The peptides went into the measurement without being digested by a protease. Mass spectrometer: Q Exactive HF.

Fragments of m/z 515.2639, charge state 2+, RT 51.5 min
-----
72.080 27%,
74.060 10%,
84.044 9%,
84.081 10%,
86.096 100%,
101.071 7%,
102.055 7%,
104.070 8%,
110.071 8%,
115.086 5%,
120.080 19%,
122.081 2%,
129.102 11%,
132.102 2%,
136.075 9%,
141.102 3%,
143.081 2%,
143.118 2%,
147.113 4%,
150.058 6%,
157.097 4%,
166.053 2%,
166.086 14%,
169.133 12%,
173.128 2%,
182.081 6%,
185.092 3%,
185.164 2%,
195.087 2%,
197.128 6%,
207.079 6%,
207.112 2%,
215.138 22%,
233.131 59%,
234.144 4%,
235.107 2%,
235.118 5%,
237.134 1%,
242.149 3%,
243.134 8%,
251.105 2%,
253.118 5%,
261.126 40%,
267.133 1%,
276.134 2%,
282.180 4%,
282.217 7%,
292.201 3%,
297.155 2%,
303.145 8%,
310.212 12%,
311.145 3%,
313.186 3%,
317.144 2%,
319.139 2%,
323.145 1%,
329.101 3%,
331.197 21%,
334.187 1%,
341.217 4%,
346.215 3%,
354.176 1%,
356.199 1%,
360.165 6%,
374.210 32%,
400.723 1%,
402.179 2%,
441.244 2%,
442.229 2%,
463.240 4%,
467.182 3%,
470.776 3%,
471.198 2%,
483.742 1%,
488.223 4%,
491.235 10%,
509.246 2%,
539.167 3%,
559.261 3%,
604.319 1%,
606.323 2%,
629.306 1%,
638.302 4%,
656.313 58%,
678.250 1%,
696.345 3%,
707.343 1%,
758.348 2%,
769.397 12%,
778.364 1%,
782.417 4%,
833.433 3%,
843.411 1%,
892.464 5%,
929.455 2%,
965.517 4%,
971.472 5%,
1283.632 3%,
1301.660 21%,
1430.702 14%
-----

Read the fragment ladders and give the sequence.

Since the precursor at m/z 515.2639 has charge 2+, its neutral mass is 1028.513 Da.

The y ladder begins at 19.018 (water plus a proton) and is read from the C-terminus:
y1 166.086: +147.068 = F
y2 303.145: +137.059 = H
y3 360.165: +57.020 = G
y4 488.223: +128.058 = Q
y5 559.261: +71.038 = A
y6 656.313: +97.052 = P
y7 769.397: +113.084 = L/I
Between the last y ion and the whole peptide (MH+): 260.12 = a gap that fits L/I + M(+15.99), or P + Y (order open)

Here is the b series, read from the N-terminus and starting from a proton (1.007):
b2 261.126: +260.119 = a gap that fits L/I + M(+15.99), or P + Y (order open)
b3 374.210: +113.084 = L/I

So far the sequence reads [gap 260.119]LPAQGHF, with masses in place of the unread parts. L is written for L/I.

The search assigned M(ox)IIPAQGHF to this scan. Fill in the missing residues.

M(ox)I weighs 260.119, for the gap of 260.119.
Total: 1028.511 Da calculated, 1028.513 Da from the precursor.

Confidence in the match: 0.99
Annotated peaks: 86.10 (Imm-L/I), 233.13 (a2), 656.31 (y6), 261.13 (b2), 374.21 (b3), 120.08 (Imm-F), 166.09 (y1), 310.21 (b3-CH4SO), 769.40 (y7), 491.24 (int. PAQGH), 84.04 (Imm-Q-NH3), 303.15 (y2), 110.07 (Imm-H), 101.07 (Imm-Q), 197.13 (b2-CH4SO), 360.17 (y3), 282.18 (int. IPA), 488.22 (y4), 346.22 (a3), 559.26 (y5), 195.09 (int. GH), 297.16 (int. PAQ), 471.20 (y4-NH3), 356.20 (b3-H2O), 354.18 (int. PAQG), 323.15 (int. QGH)